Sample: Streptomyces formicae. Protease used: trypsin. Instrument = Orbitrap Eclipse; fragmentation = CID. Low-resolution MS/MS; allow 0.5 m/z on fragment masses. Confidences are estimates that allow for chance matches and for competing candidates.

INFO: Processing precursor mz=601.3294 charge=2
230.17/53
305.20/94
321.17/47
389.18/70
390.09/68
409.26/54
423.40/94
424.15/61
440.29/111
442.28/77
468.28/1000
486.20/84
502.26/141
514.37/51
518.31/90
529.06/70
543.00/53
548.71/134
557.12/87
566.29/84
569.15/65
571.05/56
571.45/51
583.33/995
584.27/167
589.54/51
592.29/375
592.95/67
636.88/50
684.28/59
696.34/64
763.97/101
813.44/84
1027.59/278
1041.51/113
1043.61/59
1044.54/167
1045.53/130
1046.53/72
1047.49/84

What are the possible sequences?
[TMTpro]-HIEEVDR, probability 0.90

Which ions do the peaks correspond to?
* 389.18 = y3+ +VDR
* 518.31 = y4+ +E
* 442.28 = b1+ +[TMTpro]-H
* 684.28 = b3+ +IE
* 813.44 = b4+ +E
* 1027.59 = b6+ +VD
* 514.37 = b6++
* 592.29 = parent-H2O++

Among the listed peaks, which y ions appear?
y3 and y4.

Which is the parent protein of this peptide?
tRNA(Ile)-lysidine synthase (tilS, A0A291QD92), residues 306 to 312.

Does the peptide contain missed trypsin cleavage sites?
The peptide contains none.